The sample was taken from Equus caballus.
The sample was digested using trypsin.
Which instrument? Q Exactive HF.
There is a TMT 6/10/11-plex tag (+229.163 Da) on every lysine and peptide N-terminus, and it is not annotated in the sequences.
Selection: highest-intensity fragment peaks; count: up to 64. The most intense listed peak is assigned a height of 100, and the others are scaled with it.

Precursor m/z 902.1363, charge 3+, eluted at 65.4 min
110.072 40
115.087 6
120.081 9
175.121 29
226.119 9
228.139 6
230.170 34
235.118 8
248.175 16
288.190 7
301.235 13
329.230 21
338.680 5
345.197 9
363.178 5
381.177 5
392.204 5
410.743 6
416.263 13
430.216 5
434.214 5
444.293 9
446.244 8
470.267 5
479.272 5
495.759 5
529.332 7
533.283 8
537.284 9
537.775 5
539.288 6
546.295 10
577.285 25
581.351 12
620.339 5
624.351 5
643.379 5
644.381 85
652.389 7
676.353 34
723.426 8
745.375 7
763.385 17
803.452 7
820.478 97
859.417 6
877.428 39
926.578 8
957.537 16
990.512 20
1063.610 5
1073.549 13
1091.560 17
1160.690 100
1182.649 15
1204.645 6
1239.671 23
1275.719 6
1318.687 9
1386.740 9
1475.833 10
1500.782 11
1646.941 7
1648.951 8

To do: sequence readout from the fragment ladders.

Neutral precursor mass: 2703.387 Da, from m/z 902.1363 at charge 3+.

y fragments, read from the C-terminus, starting with one water and one proton (19.018):
y1 175.121: +156.103 = R
y ion 444.293: +269.172 = a mass that would fit L/I + R
y ion 581.351: +137.058 = H
y ion 652.389: +71.038 = A
y ion 723.426: +71.037 = A
y ion 820.478: +97.052 = P
y ion 957.537: +137.059 = H
y ion 1182.649: +225.112 = a mass that would fit P + Q
y ion 1239.671: +57.022 = G
y ion 1386.740: +147.069 = F
y ion 1500.782: +114.042 = N
Last y ion to MH+: 1203.61 = a gap that this step does not resolve

The b series goes from the N-terminus, and its starting value is a proton (1.007):
b1 345.197: +344.190 = D with the terminal +229.16
b2 446.244: +101.047 = T
b3 577.285: +131.041 = M
b4 676.353: +99.068 = V
b5 763.385: +87.032 = S
b6 877.428: +114.043 = N
b7 990.512: +113.084 = L/I
b8 1091.560: +101.048 = T
b9 1204.645: +113.085 = L/I
b10 1318.687: +114.042 = N

These steps get as far as DTMVSNLTLNFG<gap 225.112>HPAAH<gap 269.172>R, leaving the gaps open. Mass does not tell L from I, so L stands for either.

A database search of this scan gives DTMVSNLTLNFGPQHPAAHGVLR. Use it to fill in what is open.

PQ weighs 225.111, for the gap of 225.112.
GVL weighs 269.174, for the gap of 269.172.
The whole peptide comes to 2703.412 Da, against 2703.387 measured.

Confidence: near certain
Peak labels:
175.121: y1
444.293: y4
581.351: y5
652.389: y6
723.426: y7
820.478: y8
410.743: y8^2
957.537: y9
479.272: y9^2
1182.649: y11
1239.671: y12
620.339: y12^2
1386.740: y13
1500.782: y14
345.197: b1
446.244: b2
577.285: b3
676.353: b4
763.385: b5
877.428: b6
990.512: b7
1091.560: b8
1204.645: b9
1318.687: b10
803.452: y8-NH3
745.375: b5-H2O
859.417: b6-H2O
1073.549: b8-H2O
226.119: PQ internal
228.139: NL internal
235.118: HP internal
363.178: PQH internal
434.214: QHPA internal
533.283: PAAHGV internal
110.072: H immonium
120.081: F immonium
230.170: intact tag
Likely also present: VSLDPHAQVAVGILR (2+), giving b4 644.381, y9 926.578, y11 1160.690, y12 1275.719, y14 1475.833